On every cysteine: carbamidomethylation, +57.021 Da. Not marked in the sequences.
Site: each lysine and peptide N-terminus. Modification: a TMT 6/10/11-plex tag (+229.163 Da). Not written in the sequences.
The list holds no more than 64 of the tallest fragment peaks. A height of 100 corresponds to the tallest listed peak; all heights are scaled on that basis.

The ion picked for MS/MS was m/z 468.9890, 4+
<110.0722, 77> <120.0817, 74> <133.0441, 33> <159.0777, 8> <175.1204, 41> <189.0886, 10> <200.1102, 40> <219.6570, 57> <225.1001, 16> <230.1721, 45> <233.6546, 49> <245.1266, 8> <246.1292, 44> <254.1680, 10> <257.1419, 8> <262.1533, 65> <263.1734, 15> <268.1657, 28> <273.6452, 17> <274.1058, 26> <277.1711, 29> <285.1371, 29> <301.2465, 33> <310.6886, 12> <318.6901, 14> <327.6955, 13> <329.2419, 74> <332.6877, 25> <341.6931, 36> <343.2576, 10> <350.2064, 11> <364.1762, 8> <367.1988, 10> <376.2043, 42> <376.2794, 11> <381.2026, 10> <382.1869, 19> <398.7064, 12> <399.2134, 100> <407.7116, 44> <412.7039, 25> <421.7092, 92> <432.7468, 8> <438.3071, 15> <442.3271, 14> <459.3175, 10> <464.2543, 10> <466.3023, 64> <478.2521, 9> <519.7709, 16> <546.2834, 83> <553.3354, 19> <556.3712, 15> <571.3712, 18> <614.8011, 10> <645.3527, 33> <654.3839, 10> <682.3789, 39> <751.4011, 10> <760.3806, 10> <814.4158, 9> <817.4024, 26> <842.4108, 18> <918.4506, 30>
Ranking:
#1 VHSECLTGDVFHSR	high
PTMs: only the fixed ones
Molecular formula: C77[13C]4H126N23[15N]O25S
Error: +6.3 ppm
Explained intensity: 77%
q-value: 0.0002
Source protein: Riboflavin biosynthesis protein RibBA (ribBA, B8FXB5)
Organism: Desulfitobacterium hafniense
Precursor neutral mass: 1871.927 Da
Fragment matches:
ion	m/z
imm(H)	110.07
imm(F)	120.08
imm(C(cam))	133.04
int. TG	159.08
y1	175.12
y3^2+	200.11
int. HS	225.10
cleaved tag	230.17
b2^2+	233.65
y2-NH3	245.13
int. FH-CO	257.14
y2	262.15
b3-H2O^2+	268.17
y4^2+	273.65
int. TGD	274.11
b3^2+	277.17
int. FH	285.14
a1	301.25
b1	329.24
b4-H2O^2+	332.69
b4^2+	341.69
y3-H2O	381.20
y3-NH3	382.19
y3	399.21
b5-H2O^2+	412.70
b5^2+	421.71
a2	438.31
b2	466.30
b6^2+	478.25
b7-H2O^2+	519.77
y4	546.28
b3	553.34
b9^2+	614.80
y5	645.35
a4	654.38
b4	682.38
y6	760.38
a5	814.42
y7	817.40
b5	842.41
y8	918.45

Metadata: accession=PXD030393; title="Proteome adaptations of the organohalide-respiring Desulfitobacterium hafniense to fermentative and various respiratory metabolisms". The sample was sourced from Desulfitobacterium hafniense DCB-2. Sample conditions: strain: DCB-2; material: cells; extract: OFF-Gel peptide fraction; fraction: 07. The peptides result from digestion with trypsin. Peptides were fragmented with HCD and the spectra were recorded on Orbitrap Fusion Lumos.